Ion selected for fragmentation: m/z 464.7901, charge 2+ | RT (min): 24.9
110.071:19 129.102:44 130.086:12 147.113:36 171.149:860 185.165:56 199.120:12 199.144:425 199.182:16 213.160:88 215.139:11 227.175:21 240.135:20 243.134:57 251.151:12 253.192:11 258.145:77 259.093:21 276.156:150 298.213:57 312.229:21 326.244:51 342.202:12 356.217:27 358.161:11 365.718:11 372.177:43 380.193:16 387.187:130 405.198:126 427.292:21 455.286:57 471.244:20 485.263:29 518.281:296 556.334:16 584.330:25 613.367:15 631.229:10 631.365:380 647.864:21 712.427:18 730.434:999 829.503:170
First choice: VVVLLEEK
Match probability: 99%
Chemical formula: C43H77N9O13
Monoisotopic mass: 927.5641 Da
Share of listed intensity explained: 95%
Precursor neutral mass: 927.566 Da
Peak identities:
mz,ion
147.113,y1
276.156,y2
405.198,y3
518.281,y4
631.365,y5
730.434,y6
365.718,y6^2
829.503,y7
199.144,b2
298.213,b3
129.102,y1-18
130.086,y1-17
258.145,y2-18
387.187,y3-18
712.427,y6-18
171.149,a2
185.165,internal VL-28
199.182,internal LL-28
213.160,internal VL
215.139,internal LE-28
227.175,internal LL
243.134,internal LE
259.093,internal EE
312.229,internal VVL
326.244,internal VLL
356.217,internal LLE
372.177,internal LEE
455.286,internal VLLE
485.263,internal LLEE

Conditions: Sample origin: Akkermansia muciniphila ATCC BAA-835. Recorded for this sample: strain: MucT (ATCC BAA-835); material: cells; medium: basal medium; treatment: vehicle control; time: 21 h. Digested with trypsin. Fragmentation: HCD; instrument: Orbitrap Exploris 480.